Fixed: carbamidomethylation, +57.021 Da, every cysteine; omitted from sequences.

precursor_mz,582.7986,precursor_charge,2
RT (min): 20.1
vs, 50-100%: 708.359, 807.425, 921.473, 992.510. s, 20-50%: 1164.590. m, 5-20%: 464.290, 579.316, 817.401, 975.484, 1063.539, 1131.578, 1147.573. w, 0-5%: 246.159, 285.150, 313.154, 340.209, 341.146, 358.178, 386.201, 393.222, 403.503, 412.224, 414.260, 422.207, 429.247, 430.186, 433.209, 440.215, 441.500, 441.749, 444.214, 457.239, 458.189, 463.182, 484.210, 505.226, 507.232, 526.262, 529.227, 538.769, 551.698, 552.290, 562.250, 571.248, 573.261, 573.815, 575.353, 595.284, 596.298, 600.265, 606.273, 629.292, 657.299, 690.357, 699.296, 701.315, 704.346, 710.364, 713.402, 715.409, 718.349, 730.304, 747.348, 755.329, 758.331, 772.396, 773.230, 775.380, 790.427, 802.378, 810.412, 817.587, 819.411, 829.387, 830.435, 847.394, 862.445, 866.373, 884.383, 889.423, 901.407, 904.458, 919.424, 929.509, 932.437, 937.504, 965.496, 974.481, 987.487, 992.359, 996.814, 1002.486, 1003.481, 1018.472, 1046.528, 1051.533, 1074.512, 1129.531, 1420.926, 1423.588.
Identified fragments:
464.290,y_4
579.316,y_5
708.359,y_6
807.425,y_7
921.473,y_8
992.510,y_9
1063.539,y_10
358.178,b_4
457.239,b_5
701.315,b_7
919.424,b_9
1018.472,b_10
690.357,y_6-H2O
904.458,y_8-NH3
974.481,y_9-H2O
975.484,y_9-NH3
1046.528,y_10-NH3
341.146,b_4-NH3
440.215,b_5-NH3
755.329,b_8-NH3
901.407,b_9-H2O
429.247,a_5
1164.590,p
433.209,int. DAFV
458.189,int. NVED
463.182,int. EDAF
Proposed peptide: TAANVEDAFVK [very high, 99%]
Modifications: none
Chemical formula: C51H81N13O18
Calculated monoisotopic mass: 1163.5823 Da
Error: +0.3 ppm
Bonds covered: 9 of 10

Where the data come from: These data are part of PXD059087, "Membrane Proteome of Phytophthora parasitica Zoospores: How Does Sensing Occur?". This sample is of Phytophthora nicotianae origin. Sample conditions: material: zoospore flagella membrane fraction; time: zoospore stage; medium: V8 liquid medium, then 2% water agar for 7 days, zoospores released in water; extract: membrane-enriched (Mem-PER), SDS-PAGE gel band in-gel tryptic digest. Peptides were produced with trypsin as the protease. The instrument used was timsTOF Pro.